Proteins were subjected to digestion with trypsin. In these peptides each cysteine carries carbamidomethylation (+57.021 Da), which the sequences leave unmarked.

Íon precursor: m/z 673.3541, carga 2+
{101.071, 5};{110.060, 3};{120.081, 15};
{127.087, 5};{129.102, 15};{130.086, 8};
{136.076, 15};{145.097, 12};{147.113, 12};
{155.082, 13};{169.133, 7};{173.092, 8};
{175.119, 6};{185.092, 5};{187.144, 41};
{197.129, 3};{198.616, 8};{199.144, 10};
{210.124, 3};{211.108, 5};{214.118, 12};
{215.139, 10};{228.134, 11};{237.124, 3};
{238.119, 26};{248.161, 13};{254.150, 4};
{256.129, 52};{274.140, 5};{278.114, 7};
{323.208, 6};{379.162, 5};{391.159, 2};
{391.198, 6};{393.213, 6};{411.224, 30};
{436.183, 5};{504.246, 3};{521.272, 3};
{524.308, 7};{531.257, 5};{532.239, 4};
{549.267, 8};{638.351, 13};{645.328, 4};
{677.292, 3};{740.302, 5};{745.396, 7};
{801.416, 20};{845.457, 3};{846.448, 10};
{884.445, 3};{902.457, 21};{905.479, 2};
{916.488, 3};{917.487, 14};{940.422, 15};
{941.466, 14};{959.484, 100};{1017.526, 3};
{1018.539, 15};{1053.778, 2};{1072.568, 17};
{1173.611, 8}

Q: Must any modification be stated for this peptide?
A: No, none.

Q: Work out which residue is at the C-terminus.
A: K (lysine).

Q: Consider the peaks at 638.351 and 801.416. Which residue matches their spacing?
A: Peak-to-peak difference 163.065; matches tyrosine (Y), residue mass 163.063.

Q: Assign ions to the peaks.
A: 147.113 = y1, 248.161 = y2, 411.224 = y3, 524.308 = y4, 638.351 = y5, 801.416 = y6, 902.457 = y7, 959.484 = y8, 1072.568 = y9, 1173.611 = y10, 173.092 = b2, 274.140 = b3, 129.102 = y1-H2O, 130.086 = y1-NH3, 393.213 = y3-H2O, 884.445 = y7-H2O, 941.466 = y8-H2O, 155.082 = b2-H2O, 256.129 = b3-H2O, 145.097 = a2, 187.144 = int TL-CO, 197.129 = int TL-H2O, 215.139 = int TL, 228.134 = int NI, 278.114 = int YN, 379.162 = int TYN, 391.198 = int YNI, 436.183 = int GTYN, 136.076 = immonium Y

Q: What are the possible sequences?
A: ATTLGTYNIYTK, very high, 99%